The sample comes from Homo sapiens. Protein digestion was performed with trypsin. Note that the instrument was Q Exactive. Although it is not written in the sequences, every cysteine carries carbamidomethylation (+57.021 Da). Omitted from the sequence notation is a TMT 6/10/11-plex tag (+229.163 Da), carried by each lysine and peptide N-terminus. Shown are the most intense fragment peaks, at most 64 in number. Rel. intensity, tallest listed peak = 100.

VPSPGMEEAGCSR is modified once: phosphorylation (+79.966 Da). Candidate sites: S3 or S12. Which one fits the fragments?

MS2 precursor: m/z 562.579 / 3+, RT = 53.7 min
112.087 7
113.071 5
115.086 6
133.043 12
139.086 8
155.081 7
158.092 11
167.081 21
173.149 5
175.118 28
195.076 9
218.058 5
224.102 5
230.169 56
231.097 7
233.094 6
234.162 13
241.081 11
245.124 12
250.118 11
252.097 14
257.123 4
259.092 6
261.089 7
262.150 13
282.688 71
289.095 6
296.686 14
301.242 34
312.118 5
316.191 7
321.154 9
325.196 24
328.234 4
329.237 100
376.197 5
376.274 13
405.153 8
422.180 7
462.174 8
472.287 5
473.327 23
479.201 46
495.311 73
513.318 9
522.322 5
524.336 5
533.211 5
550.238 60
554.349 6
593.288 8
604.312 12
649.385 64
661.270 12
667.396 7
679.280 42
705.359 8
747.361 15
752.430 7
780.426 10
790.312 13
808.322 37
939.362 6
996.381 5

Fits S3, not S12: y4 at 479.201, y5 at 550.238 and y6 at 679.280. So it is S3: VPS[+79.9663]PGMEEAGCSR.

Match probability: 0.99
What each peak is: immonium R-NH3 = 112.09, immonium C(cam) = 133.04, int(PG) = 155.08, y1-NH3 = 158.09, y1 = 175.12, int(GC) = 218.06, intact tag = 230.17, y4-H2O^2 = 231.10, int(ME-CO) = 233.09, int(EE-H2O) = 241.08, y2-NH3 = 245.12, int(EE) = 259.09, int(ME) = 261.09, y2 = 262.15, int(AGC) = 289.10, a1 = 301.24, b1 = 329.24, y3-NH3 = 405.15, y3 = 422.18, y4-NH3 = 462.17, y4 = 479.20, b3-H3PO4 = 495.31, y5-NH3 = 533.21, y5 = 550.24, b3 = 593.29, b5-H3PO4 = 649.39, y6-H2O = 661.27, y6 = 679.28, b5 = 747.36, b6-H3PO4 = 780.43, y7-H2O = 790.31, y7 = 808.32, y8 = 939.36, y9 = 996.38